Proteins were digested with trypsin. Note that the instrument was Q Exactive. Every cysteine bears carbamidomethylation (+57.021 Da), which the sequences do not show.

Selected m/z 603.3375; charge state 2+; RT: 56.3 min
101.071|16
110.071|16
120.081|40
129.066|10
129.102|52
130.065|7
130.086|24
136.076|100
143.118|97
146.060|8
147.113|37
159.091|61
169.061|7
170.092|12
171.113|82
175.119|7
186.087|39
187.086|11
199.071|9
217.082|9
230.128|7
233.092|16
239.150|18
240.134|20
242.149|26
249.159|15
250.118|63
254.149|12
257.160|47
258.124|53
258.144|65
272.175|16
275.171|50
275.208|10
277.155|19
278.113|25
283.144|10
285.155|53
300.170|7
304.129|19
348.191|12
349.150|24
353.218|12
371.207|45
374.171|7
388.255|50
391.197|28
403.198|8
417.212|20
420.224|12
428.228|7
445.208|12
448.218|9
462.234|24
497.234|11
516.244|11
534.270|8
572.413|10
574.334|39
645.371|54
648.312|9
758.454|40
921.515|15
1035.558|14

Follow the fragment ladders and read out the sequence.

Taking the precursor at m/z 603.3375 with its charge of 2+, we get a neutral mass of 1204.660 Da.

Here is the y series, read from the C-terminus and starting from water plus a proton (19.018):
y1 147.113: +128.095 = K
y2 275.171: +128.058 = Q
y3 388.255: +113.084 = L/I
y4 574.334: +186.079 = W
y5 645.371: +71.037 = A
y6 758.454: +113.083 = L/I
y7 921.515: +163.061 = Y
y8 1035.558: +114.043 = N
Gap from the last y ion to MH+: 170.11 = tentatively A + V, or G + L/I, order unknown

With a proton (1.007) as the starting point, the b ladder from the N-terminus reads:
b2 171.113: +170.106 = tentatively A + V, or G + L/I, order unknown
b3 285.155: +114.042 = N
b4 448.218: +163.063 = Y

So far the sequence reads [gap 170.106]NYLAWLQK, with masses in place of the unread parts. I and L are not distinguished.

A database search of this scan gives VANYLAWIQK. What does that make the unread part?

170.106 = VA (calculated 170.106)
Its calculated mass is 1204.660 Da, and the precursor gives 1204.660.

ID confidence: 99%
Explained peaks: 101.071 imm(Q), 129.102 y1-18, 130.086 y1-17, 136.076 imm(Y), 143.118 a2, 147.113 y1, 159.091 imm(W), 171.113 b2, 186.087 int AN, 230.128 int AW-28, 242.149 int IQ, 249.159 int YL-28, 250.118 int NY-28, 257.160 a3, 258.124 int AW, 258.144 y2-17, 272.175 int WI-28, 275.171 y2, 277.155 int YL, 278.113 int NY, 285.155 b3, 300.170 int WI, 348.191 int YLA, 349.150 int ANY, 371.207 int LAW, 388.255 y3, 391.197 int NYL, 420.224 a4, 428.228 int WIQ, 448.218 b4, 462.234 int ANYL, 534.270 int YLAW, 574.334 y4, 645.371 y5, 758.454 y6, 921.515 y7, 1035.558 y8